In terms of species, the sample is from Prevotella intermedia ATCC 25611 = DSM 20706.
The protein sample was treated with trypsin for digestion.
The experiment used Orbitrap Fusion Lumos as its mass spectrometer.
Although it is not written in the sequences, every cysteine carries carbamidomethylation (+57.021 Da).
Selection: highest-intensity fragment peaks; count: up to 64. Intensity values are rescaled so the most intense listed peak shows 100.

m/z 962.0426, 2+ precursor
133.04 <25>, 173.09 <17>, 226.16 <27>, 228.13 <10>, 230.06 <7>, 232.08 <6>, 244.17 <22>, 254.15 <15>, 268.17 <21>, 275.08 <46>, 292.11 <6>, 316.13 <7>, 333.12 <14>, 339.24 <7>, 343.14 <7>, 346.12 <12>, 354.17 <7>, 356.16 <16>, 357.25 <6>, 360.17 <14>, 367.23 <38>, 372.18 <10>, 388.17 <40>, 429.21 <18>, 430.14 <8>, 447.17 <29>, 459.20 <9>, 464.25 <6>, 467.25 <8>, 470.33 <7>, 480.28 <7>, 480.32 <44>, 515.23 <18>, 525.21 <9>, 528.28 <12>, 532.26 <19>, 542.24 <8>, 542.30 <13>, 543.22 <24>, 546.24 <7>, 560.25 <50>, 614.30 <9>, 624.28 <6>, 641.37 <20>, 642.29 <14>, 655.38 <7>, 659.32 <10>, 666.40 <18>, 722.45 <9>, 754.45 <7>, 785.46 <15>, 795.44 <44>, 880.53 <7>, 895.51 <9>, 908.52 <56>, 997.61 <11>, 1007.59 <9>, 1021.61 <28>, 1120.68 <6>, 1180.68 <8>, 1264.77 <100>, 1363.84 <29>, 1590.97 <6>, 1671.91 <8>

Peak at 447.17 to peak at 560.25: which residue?
Between the peaks lies a gap of 113.08, matching leucine or isoleucine (L/I), for which the residue mass is 113.08.

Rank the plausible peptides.
TACNIVPAVVIWELLPK
Confidence: firm

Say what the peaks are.
244.17: y2+, 357.25: y3+, 470.33: y4+, 785.46: y6+, 997.61: y8+, 1264.77: y11+, 1363.84: y12+, 1590.97: y14+, 173.09: b2+, 333.12: b3+, 447.17: b4+, 560.25: b5+, 659.32: b6+, 226.16: y2-H2O+, 339.24: y3-H2O+, 880.53: y7-H2O+, 430.14: b4-NH3+, 542.24: b5-H2O+, 543.22: b5-NH3+, 642.29: b6-NH3+, 532.26: a5+, 268.17: int. VPA, 346.12: int. ACN, 367.23: int. VPAV, 388.17: int. CNI, 429.21: int. IWE, 459.20: int. ACNI, 480.32: int. PAVVI, 528.28: int. VIWE, 542.30: int. IWEL, 666.40: int. PAVVIW, 133.04: immonium C(cam)

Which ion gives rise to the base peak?
m/z 1264.77, ion y11+, the last 11 residues (PAVVIWELLPK), charge 1+.

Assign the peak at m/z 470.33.
Identity of m/z 470.33: y4+ - the last 4 residues (LLPK), charge 1+.

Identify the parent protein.
Mechanosensitive ion channel protein (CTI18_00540, A0A2G8I924), residues 76 to 92 (shared; other genes: 7).

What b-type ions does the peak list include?
b2, b3, b4, b5 and b6.